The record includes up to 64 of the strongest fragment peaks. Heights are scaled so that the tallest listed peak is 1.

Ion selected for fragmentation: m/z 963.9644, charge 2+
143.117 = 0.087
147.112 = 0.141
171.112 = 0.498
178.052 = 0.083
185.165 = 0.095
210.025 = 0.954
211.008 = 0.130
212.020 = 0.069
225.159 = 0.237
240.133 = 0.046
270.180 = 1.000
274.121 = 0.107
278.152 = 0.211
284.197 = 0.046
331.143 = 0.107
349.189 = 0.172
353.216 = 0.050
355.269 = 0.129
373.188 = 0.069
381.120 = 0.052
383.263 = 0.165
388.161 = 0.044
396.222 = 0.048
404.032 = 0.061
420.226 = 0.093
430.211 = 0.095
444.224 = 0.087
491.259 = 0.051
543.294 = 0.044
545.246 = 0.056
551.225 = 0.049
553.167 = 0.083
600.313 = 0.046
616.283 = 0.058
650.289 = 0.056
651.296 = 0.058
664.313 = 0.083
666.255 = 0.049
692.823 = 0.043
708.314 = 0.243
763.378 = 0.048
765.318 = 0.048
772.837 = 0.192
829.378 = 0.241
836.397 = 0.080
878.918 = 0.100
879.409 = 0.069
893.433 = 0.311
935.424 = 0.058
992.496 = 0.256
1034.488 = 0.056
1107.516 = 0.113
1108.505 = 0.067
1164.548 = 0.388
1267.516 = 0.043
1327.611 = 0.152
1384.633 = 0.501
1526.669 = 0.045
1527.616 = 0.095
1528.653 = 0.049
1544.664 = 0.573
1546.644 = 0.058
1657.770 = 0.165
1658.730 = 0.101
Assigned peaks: y1 = 147.112, y2 = 278.152, y3 = 349.189, y4 = 420.226, y5 = 491.259, y6 = 651.296, y7 = 708.314, y8 = 836.397, y9 = 893.433, y10 = 992.496, y11 = 1107.516, y12 = 1164.548, y13 = 1327.611, y13 2+ = 664.313, y14 = 1384.633, y14 2+ = 692.823, y15 = 1544.664, y15 2+ = 772.837, y16 2+ = 829.378, y17 2+ = 878.918, b2 = 171.112, b3 = 270.180, b4 = 383.263, b5 = 543.294, b6 = 600.313, b7 = 763.378, b9 = 935.424, b10 = 1034.488, y15-H2O = 1526.669, y15-NH3 = 1527.616, a2 = 143.117, a4 = 355.269, IC[Carbamidomethyl] internal = 274.121, AVI internal = 284.197, IC[Carbamidomethyl]G internal = 331.143, VIC[Carbamidomethyl] internal = 373.188, C[Carbamidomethyl]GY internal = 381.120, VIC[Carbamidomethyl]G internal = 430.211, AVIC[Carbamidomethyl] internal = 444.224
Call: VAVIC[Carbamidomethyl]GYGDVGKGC[Carbamidomethyl]AAAMK
Conf.: very high
Modified residues: carbamidomethylation on C5 and carbamidomethylation on C14 | Theoretical neutral mass: 1925.9162 Da | Intensity explained: 71% | Backbone bonds with an ion: 17 of 18 | Observed mass: 1925.914 Da | Order not shown by the fragments: V1-A2

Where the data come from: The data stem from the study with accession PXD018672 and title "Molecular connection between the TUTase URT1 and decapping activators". Sample: Arabidopsis thaliana. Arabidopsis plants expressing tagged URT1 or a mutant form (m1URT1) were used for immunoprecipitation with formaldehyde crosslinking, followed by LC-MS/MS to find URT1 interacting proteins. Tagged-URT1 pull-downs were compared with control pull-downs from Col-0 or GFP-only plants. The proteins were cleaved with trypsin.